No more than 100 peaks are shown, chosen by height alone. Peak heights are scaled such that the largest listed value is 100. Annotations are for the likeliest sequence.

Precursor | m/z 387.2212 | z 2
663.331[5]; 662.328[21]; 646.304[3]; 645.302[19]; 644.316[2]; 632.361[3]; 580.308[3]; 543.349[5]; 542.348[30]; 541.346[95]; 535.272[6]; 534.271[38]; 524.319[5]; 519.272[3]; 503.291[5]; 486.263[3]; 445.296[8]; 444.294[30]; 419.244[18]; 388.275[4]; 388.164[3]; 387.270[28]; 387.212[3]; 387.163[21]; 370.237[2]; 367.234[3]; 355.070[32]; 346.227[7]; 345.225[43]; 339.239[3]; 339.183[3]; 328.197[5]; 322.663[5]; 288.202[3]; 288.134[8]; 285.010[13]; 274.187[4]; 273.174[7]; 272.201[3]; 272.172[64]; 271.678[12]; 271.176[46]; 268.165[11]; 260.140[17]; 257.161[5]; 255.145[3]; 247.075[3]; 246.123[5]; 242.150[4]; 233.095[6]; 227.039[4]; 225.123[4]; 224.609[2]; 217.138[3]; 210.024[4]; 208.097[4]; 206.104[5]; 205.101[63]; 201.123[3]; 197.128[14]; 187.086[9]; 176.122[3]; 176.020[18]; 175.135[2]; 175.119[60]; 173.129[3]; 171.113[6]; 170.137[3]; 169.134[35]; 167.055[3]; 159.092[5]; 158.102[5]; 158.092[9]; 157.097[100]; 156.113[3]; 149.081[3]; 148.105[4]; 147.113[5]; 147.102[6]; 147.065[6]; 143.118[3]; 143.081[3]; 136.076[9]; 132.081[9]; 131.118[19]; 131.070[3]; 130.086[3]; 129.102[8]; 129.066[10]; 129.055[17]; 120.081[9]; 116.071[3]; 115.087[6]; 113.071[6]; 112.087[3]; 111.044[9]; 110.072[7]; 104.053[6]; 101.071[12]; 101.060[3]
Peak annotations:
m/z 175.119: y_1
m/z 274.187: y_2
m/z 345.225: y_3
m/z 444.294: y_4
m/z 541.346: y_5
m/z 271.176: y_5++
m/z 233.095: b_2
m/z 158.092: y_1-NH3
m/z 257.161: y_2-NH3
m/z 328.197: y_3-NH3
m/z 524.319: y_5-NH3
m/z 205.101: a_2
m/z 268.165: PVA internal
m/z 367.234: PVAV internal
m/z 104.053: immonium M
m/z 112.087: immonium R-NH3
m/z 176.122: y_1 M+1
m/z 206.104: a_2 M+1
m/z 271.678: y_5++ M+1
m/z 346.227: y_3 M+1
m/z 445.296: y_4 M+1
m/z 542.348: y_5 M+1
m/z 543.349: y_5 M+2
Best candidate: TMPVAVR 0.98
PTMs: none
Elemental formula: C33H60N10O9S
Monoisotopic mass: 772.4265 Da
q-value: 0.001
From protein: Uncharacterized protein (CHLRE_17g740261v5, A0A2K3CRP4)
Residues: 238-244

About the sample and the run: Sample species: Chlamydomonas reinhardtii. Sample details: strain: 21gr (CC-1690, mt+); genotype: wild type; material: cilia. Protease: trypsin. Mass spectrometer Q Exactive HF, fragmentation HCD.